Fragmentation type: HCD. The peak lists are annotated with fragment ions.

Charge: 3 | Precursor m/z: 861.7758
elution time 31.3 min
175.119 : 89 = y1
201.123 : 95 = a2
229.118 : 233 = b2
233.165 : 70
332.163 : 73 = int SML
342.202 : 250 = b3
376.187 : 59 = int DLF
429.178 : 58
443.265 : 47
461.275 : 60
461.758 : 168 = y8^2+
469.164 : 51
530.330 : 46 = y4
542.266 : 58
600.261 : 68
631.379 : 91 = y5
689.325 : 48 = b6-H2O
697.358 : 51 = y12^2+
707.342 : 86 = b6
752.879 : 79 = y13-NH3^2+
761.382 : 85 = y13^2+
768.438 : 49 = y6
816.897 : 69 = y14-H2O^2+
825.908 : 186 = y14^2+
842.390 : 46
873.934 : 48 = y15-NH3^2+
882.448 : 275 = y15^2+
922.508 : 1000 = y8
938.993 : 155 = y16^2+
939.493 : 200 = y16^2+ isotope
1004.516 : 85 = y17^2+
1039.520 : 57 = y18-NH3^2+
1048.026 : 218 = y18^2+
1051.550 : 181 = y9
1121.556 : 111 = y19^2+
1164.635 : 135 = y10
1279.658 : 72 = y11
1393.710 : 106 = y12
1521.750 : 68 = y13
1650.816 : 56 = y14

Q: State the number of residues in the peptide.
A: The peptide has 22 residues.

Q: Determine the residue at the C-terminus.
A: Arginine [R].

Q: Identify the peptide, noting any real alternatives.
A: LDLFSMLLEQNDLEPGHTELLR
How sure: near certain